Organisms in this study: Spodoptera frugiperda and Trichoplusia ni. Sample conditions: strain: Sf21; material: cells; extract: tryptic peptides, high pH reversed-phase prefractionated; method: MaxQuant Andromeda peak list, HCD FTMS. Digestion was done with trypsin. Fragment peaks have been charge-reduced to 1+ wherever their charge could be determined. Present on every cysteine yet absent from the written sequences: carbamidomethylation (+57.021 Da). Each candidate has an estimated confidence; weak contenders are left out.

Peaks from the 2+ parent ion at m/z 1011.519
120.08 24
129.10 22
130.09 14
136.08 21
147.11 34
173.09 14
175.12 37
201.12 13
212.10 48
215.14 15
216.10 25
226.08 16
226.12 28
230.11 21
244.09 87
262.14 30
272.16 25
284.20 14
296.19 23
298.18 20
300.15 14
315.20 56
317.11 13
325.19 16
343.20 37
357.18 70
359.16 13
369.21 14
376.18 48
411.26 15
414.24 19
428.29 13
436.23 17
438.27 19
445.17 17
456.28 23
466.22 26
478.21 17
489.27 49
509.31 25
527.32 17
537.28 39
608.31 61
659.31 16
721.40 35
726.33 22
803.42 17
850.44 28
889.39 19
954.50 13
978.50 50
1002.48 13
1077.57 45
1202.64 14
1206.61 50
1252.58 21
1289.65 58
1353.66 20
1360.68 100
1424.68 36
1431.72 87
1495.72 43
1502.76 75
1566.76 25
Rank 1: ATGLLAAAM[Oxidation]EVQEIATNFR
ID confidence: 99%
Not ruled out: none in contention
PTMs: oxidation on M9
Explained intensity: 63%
Bond coverage: 16 of 18
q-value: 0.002
Precursor neutral mass: 2021.023 Da
Peptide ends: one end was not made by the enzyme
Explained peaks:
* 175.12 = y1
* 436.23 = y3
* 537.28 = y4
* 608.31 = y5
* 721.40 = y6
* 850.44 = y7
* 978.50 = y8
* 1077.57 = y9
* 1206.61 = y10
* 1353.66 = y11
* 1424.68 = y12
* 1495.72 = y13
* 1566.76 = y14
* 173.09 = b2
* 230.11 = b3
* 343.20 = b4
* 456.28 = b5
* 527.32 = b6
* 1289.65 = y11-64
* 1360.68 = y12-64
* 1431.72 = y13-64
* 1502.76 = y14-64
* 212.10 = b3-18
* 325.19 = b4-18
* 438.27 = b5-18
* 509.31 = b6-18
* 315.20 = a4
* 428.29 = a5
* 272.16 = internal-TGL
* 284.20 = internal-GLL
* 357.18 = internal-EVQ
* 120.08 = F immonium